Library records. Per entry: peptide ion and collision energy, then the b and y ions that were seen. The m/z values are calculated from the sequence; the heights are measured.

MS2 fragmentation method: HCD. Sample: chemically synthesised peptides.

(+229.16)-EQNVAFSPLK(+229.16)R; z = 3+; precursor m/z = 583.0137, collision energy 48
601.314: 100.0 (b3)
175.119: 50.0 (y1)
487.271: 49.0 (b2)
359.213: 39.0 (b1)
700.383: 34.0 (b4)
771.420: 26.0 (b5)
1047.651: 11.0 (y7)
742.514: 10.0 (y4)
829.546: 7.0 (y5)
976.614: 7.0 (y6)
371.760: 4.0 (y4 2+)
415.276: 4.0 (y5 2+)
918.488: 4.0 (b6)
524.329: 3.0 (y7 2+)
532.377: 3.0 (y2)
266.692: 2.0 (y2 2+)
573.863: 2.0 (y8 2+)
1146.720: 2.0 (y8)
1260.763: 2.0 (y9)

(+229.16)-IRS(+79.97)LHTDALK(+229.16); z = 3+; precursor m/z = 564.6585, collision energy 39
376.276: 100.0 (y1)
560.397: 100.0 (y3)
776.472: 48.0 (y5)
675.424: 46.0 (y4)
489.360: 44.0 (y2)
250.181: 24.0 (b2 2+)
343.254: 17.0 (b1)
333.681: 16.0 (b3 2+)
499.355: 16.0 (b2)
566.789: 13.0 (b7 2+)
913.530: 8.0 (y6)
457.269: 7.0 (y6 2+)
458.752: 7.0 (b5 2+)
1026.615: 6.0 (y7)

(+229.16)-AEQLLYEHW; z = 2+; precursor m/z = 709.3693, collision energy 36
671.393: 100.0 (b4)
784.477: 95.0 (b5)
558.308: 61.0 (b3)
1076.583: 41.0 (b7)
947.540: 39.0 (b6)
342.156: 37.0 (y2)
430.250: 17.0 (b2)
301.207: 7.0 (b1)
607.324: 6.0 (b8 2+)
471.199: 4.0 (y3)
205.097: 3.0 (y1)
634.262: 3.0 (y4)
747.346: 1.0 (y5)

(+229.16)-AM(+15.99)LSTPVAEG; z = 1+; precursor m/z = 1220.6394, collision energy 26
749.406: 100.0 (b5)
945.528: 33.0 (b7)
1145.607: 31.0 (b9)
648.359: 26.0 (b4)
1016.565: 23.0 (b8)
561.327: 16.0 (b3)
472.240: 11.0 (y5)
448.243: 9.0 (b2)
301.207: 5.0 (b1)
573.288: 4.0 (y6)
920.439: 2.0 (y9)

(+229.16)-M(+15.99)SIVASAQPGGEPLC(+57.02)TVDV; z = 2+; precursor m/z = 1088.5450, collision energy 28
1033.555: 100.0 (b8)
1143.535: 48.0 (y11)
1373.693: 46.0 (b12)
803.397: 34.0 (y7)
905.496: 16.0 (b7)
747.427: 13.0 (b5)
676.390: 12.0 (b4)
834.459: 8.0 (b6)
577.322: 7.0 (b3)
593.260: 7.0 (y5)
1244.651: 4.0 (b11)
233.113: 3.0 (y2)
1187.629: 3.0 (b10)
1583.830: 3.0 (b14)
377.206: 2.0 (b1)
433.229: 2.0 (y4)
1130.608: 2.0 (b9)
1271.594: 2.0 (y12)

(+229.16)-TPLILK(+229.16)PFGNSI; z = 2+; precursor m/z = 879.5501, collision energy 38
331.218: 100.0 (b1)
562.894: 29.0 (b6 2+)
541.355: 20.0 (b3)
634.320: 19.0 (y6)
654.439: 19.0 (b4)
991.577: 12.0 (y7)
767.523: 11.0 (b5)
1427.882: 10.0 (y11)
1104.661: 8.0 (y8)
770.487: 6.0 (b10 2+)
684.955: 5.0 (b8 2+)
1217.745: 4.0 (y9)
713.465: 3.0 (b9 2+)
814.003: 3.0 (b11 2+)
1124.781: 3.0 (b6)
219.134: 2.0 (y2)
537.267: 1.0 (y5)
611.420: 1.0 (b7 2+)
714.445: 1.0 (y11 2+)
1330.830: 1.0 (y10)